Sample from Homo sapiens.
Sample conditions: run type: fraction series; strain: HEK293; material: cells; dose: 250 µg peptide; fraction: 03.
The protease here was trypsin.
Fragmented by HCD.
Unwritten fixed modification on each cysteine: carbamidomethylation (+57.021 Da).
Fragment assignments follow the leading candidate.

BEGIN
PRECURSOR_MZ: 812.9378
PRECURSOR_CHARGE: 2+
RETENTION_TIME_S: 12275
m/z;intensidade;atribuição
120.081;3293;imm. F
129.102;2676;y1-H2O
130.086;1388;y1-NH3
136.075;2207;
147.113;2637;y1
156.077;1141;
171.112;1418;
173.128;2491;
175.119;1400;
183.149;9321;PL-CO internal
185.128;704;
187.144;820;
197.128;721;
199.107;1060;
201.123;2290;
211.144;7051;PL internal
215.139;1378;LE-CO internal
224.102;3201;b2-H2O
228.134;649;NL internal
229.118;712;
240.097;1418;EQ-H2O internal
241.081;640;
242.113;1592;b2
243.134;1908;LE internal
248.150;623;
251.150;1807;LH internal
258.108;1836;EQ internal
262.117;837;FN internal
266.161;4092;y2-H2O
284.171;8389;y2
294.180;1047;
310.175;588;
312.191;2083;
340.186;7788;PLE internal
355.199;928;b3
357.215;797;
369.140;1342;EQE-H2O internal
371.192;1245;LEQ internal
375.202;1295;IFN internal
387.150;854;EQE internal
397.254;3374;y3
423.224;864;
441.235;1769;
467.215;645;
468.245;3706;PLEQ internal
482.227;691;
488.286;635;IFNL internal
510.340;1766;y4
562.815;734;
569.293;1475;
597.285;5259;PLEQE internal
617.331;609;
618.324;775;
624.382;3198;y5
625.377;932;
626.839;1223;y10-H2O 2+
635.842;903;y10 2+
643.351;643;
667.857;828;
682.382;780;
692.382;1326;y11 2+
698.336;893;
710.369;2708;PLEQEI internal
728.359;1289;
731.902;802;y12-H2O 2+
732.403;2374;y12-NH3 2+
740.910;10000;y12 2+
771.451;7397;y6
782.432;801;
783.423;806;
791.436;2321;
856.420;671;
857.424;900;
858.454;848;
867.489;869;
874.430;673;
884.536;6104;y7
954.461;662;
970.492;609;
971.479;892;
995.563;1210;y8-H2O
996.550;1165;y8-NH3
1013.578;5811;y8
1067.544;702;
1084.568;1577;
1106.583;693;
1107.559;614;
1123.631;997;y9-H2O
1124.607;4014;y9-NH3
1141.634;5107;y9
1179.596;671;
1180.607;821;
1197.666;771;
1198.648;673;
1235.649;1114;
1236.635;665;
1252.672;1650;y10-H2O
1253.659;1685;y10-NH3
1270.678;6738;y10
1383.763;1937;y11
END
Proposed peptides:
* [Carbamyl]-TPLEQEIFNLLHK, secure
PTMs: carbamylation on the N-terminus
Chemical formula: C74H117N19O22
Monoisotopic mass: 1623.8621 Da
Explained intensity: 74%
Cleavages seen: 12 of 12